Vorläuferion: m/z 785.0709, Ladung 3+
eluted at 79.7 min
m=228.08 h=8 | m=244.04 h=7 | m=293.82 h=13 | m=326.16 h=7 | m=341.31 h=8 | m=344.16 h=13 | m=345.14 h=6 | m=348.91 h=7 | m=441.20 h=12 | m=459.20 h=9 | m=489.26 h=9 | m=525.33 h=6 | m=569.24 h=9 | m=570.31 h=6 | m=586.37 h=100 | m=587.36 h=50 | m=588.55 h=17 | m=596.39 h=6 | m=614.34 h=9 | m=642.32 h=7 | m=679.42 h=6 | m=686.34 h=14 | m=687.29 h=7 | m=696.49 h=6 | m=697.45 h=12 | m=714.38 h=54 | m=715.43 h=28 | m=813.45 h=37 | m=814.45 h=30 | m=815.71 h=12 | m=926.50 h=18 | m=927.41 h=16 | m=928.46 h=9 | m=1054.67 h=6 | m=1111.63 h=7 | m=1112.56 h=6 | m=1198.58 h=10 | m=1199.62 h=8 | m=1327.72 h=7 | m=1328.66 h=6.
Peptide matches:
1) MTKKEEEHVVESLNLPDVAGK, probability 85%
Mods: none
Elemental formula: C101H169N27O35S
Mass error: -3.7 ppm
Cleavages seen: 5 of 20
Neutral mass: 2352.191 Da
Residues the ladder does not order: T2-V9, V10-S12, N14-L15, P16-K21
Fragment ions:
m/z 586.37: y6
m/z 714.38: b12++
m/z 587.36: y6 M+1
m/z 813.45: y8
m/z 926.50: y9
m/z 293.82: y6++
m/z 344.16: b3-NH3
m/z 489.26: y5 or b4
m/z 569.24: y6-NH3
m/z 1111.63: y20++
m/z 1112.56: b9

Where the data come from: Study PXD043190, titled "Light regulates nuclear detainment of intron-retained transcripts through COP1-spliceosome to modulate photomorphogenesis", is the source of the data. Sample organism: Arabidopsis thaliana. Conditions of this sample: genotype: DCS6 overexpression (YFP tag); treatment: immunoprecipitation bait DCS6 (YFP tag). The digestion used trypsin. Fragmentation was carried out by HCD, with Orbitrap Fusion as the instrument. The fragment scans are low resolution (about ±0.5 m/z).